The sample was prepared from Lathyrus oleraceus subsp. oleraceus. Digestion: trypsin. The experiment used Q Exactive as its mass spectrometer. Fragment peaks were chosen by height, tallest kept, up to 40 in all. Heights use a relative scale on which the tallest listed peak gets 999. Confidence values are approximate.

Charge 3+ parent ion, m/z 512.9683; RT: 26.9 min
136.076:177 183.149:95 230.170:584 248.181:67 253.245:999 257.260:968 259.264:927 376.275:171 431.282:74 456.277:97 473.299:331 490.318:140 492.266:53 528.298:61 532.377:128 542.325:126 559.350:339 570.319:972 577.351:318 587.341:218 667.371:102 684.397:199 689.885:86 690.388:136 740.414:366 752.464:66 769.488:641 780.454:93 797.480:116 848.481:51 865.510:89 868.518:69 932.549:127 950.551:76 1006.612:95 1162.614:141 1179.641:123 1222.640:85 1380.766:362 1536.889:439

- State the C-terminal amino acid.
  It is lysine (K).

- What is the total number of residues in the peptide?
  A total of 9 residues.

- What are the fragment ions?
  136.076 (imm. Y) | 230.170 (whole tag) | 376.275 (y1+) | 456.277 (b2-NH3+) | 473.299 (b2+) | 490.318 (y2+) | 559.350 (a3+) | 570.319 (b3-NH3+) | 577.351 (y3+) | 587.341 (b3+) | 667.371 (b4-NH3+) | 684.397 (b4+) | 740.414 (y4+) | 769.488 (a5+) | 780.454 (b5-NH3+) | 797.480 (b5+) | 932.549 (y6-H2O+) | 950.551 (y6+) | 1536.889 (prec+)

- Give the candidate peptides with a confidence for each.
  1. (tmt)-SRNPIYSNK(tmt) [very high, 99%]